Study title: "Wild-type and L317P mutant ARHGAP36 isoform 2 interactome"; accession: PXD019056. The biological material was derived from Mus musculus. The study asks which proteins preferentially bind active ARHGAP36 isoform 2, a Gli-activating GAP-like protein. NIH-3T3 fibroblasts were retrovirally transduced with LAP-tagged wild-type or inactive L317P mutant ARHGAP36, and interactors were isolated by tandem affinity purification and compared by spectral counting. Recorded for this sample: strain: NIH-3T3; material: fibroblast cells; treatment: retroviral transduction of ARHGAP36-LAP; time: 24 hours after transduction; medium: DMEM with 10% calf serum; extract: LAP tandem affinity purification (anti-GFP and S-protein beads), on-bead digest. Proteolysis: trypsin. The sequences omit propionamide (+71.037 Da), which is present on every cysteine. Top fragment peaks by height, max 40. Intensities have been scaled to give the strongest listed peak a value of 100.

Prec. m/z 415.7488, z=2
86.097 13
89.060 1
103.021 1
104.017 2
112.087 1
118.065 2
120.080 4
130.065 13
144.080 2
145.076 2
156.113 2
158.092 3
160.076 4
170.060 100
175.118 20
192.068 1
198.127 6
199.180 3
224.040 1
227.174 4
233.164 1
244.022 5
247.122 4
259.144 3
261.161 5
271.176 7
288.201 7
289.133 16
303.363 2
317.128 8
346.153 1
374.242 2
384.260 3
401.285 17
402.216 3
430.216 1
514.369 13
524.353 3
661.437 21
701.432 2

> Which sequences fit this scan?
ACAILIR (confidence 90%)

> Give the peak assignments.
86.097 is imm(L/I), 112.087 is imm(R-NH3), 158.092 is y1-NH3, 175.118 is y1, 271.176 is y2-NH3, 288.201 is y2, 289.133 is a3, 317.128 is b3, 384.260 is y3-NH3, 401.285 is y3, 402.216 is a4, 430.216 is b4, 514.369 is y4

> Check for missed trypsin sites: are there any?
No missed cleavages.

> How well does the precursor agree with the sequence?
The mass error is -1.6 ppm, as the calculated m/z is 415.7495.